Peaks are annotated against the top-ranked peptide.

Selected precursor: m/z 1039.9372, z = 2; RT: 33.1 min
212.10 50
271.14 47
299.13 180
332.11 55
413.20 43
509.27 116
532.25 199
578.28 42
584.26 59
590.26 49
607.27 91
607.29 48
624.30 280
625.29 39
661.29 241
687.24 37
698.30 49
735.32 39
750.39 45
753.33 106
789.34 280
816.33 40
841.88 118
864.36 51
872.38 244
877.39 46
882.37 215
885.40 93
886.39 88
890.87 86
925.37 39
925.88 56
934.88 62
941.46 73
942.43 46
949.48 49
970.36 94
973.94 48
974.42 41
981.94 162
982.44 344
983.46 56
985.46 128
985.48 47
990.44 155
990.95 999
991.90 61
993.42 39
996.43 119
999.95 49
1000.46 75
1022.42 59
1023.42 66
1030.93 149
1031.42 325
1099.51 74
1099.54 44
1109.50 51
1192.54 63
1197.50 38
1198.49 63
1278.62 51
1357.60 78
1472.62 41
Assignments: 212.10: b(2), 271.14: a(3), 299.13: b(3), 413.20: SPLD internal, 509.27: b(5), 532.25: y(4), 584.26: PLDEE internal, 607.27: b(6)-NH3, 624.30: b(6), 661.29: y(5), 698.30: PLDEEN internal, 735.32: b(7)-H2O, 753.33: b(7), 789.34: y(6), 841.88: y(14)-H3PO4^2, 864.36: b(8)-H2O, 872.38: y(7)-H3PO4, 882.37: b(8), 885.40: y(15)-H3PO4^2, 890.87: y(14)^2, 925.37: y(15)-H2O^2, 925.88: y(15)-NH3^2, 942.43: y(16)-H3PO4^2, 970.36: y(7), 985.48: y(8)-H3PO4, 990.95: prec-H3PO4^2, 996.43: b(9), 1030.93: prec-H2O^2, 1031.42: prec-NH3^2, 1099.51: y(9)-H3PO4, 1109.50: b(10), 1192.54: b(11)-H3PO4, 1197.50: y(9), 1357.60: y(11)-H3PO4, 1472.62: y(12)-H3PO4
Peptide: PNSPLDEENLT[Phospho]QENQDR 99%
Precursor mass error: +0.4 ppm
Bond coverage: 11 of 16
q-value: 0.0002
From protein: Alpha-1-antichymotrypsin (SERPINA3, P01011)
Termini: one end was not made by the enzyme

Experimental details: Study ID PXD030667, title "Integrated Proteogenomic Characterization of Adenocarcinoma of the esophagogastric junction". Species of origin: Homo sapiens. Digestion: trypsin. Spectrometer: autoflex.